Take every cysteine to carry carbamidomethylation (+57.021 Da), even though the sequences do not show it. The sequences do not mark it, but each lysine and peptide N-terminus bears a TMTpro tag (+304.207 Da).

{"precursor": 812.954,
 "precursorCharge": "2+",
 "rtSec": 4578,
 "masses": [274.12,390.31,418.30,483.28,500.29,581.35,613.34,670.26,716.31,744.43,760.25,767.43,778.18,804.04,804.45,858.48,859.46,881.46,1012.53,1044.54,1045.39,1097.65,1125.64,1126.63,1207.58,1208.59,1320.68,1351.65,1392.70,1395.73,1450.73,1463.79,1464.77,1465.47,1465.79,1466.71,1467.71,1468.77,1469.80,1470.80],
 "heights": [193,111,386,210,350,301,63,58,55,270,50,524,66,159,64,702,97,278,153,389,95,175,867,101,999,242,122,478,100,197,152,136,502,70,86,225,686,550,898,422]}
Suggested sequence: LYYNPGLPEVR
ID confidence: 0.99
Other possibilities: none found
Chemical formula: C70[13C]7H118N16[15N]2O20; Calculated monoisotopic mass: 1623.8945 Da; Share of listed intensity explained: 64%; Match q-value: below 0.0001
Annotation: 274.12 y2 | 500.29 y4 | 613.34 y5 | 670.26 y6 | 767.43 y7 | 881.46 y8 | 1044.54 y9 | 1207.58 y10 | 418.30 b1 | 581.35 b2 | 744.43 b3 | 858.48 b4 | 1012.53 b6 | 1125.64 b7 | 1351.65 b9 | 1450.73 b10 | 483.28 y4-NH3 | 390.31 a1 | 716.31 a3 | 1097.65 a7 | 804.04 precursor-H2O^2 | 859.46 b4 isotope | 1045.39 y9 isotope | 1126.63 b7 isotope | 1208.59 y10 isotope

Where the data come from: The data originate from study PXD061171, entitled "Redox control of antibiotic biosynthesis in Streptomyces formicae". Organism: Streptomyces formicae. Conditions of this sample: material: whole-cell biomass; medium: SFM agar; time: 5 days growth. The protease used was trypsin. The instrument in this experiment was Orbitrap Eclipse; ions were fragmented by CID. MS2 resolution: low (0.5 m/z tolerance).